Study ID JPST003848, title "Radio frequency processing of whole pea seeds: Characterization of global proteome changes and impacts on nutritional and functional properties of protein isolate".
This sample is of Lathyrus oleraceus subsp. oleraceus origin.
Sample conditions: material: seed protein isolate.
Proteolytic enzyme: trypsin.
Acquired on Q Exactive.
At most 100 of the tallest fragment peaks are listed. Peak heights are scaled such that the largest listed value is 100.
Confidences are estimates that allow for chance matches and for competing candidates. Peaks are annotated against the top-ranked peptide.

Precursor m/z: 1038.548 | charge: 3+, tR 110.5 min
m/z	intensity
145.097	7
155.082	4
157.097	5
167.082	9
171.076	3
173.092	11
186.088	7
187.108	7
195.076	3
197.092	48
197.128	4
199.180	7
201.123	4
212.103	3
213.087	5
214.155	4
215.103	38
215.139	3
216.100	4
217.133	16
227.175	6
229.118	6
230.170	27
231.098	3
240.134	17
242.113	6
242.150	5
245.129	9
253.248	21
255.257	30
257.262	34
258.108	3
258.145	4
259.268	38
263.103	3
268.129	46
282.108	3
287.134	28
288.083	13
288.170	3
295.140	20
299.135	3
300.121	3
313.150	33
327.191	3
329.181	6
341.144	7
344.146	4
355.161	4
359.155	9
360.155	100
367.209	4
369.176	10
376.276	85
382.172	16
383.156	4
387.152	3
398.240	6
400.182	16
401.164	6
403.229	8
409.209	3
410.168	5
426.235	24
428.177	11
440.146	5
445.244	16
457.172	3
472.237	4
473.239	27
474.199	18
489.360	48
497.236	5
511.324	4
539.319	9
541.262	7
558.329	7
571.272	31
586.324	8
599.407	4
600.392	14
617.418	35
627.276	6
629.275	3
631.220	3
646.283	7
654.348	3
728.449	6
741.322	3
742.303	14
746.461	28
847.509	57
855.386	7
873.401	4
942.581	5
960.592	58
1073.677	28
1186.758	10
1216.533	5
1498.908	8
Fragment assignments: y1 = 376.28, y2 = 489.36, y3 = 617.42, y4 = 746.46, y5 = 847.51, y6 = 960.59, y7 = 1073.68, y8 = 1186.76, y11 = 1498.91, b2 = 215.10, b4 = 400.18, b5 = 497.24, y3-H2O = 599.41, y3-NH3 = 600.39, y4-H2O = 728.45, y6-H2O = 942.58, b2-H2O = 197.09, b3-H2O = 268.13, b4-H2O = 382.17, b4-NH3 = 383.16, b6-NH3 = 627.28, b7-H2O = 741.32, b7-NH3 = 742.30, b8-NH3 = 855.39, a2 = 187.11, a3 = 258.15, internal TA-CO = 145.10, internal TA-H2O = 155.08, internal TA = 173.09, internal AN = 186.09, internal LT-H2O = 197.13, internal LL-CO = 199.18, internal DL-CO = 201.12, internal NP = 212.10, internal DP = 213.09, internal QL-CO = 214.16, internal LT = 215.14, internal SQ = 216.10, internal PF-CO = 217.13, internal LL = 227.18, internal DL = 229.12, internal TE = 231.10, internal QL = 242.15, internal PF = 245.13, internal EQ = 258.11, internal FD = 263.10, internal DPS-H2O = 282.11, internal TAN = 287.13, internal GDD = 288.08, internal PSQ-H2O = 295.14, internal DPS = 300.12, internal PSQ = 313.15, internal SQL = 329.18, internal TEQ-H2O = 341.14, internal DVE = 344.15, internal TEQ = 359.16, internal PFD = 360.16, internal GDDV = 387.15, internal LGDD = 401.16, internal PSQL = 426.24, internal DPSQ = 428.18, internal LTEQ = 472.24, internal PFDL = 473.24, internal NPFD = 474.20, internal PSQLI = 539.32, internal PFDLL = 586.32, cleaved tag = 230.17
Peptide call: [+42.0106]-ATANPFDLLGDDVEDPSQLILTEQLK[+229.1629] - 0.90
Elemental formula: C135[13C]4H222N31[15N]O48 | Calculated monoisotopic mass: 3112.6019 Da | Cleavages seen: 12 of 25 | From protein: Hyaluronan/mRNA-binding protein domain-containing protein (KIW84_033284, A0A9D4XWH1) | Species: Pisum sativum | Observed mass: 3112.622 Da | Order taken from the database: A1-T2, A3-N4, F6-D15, P16-Q18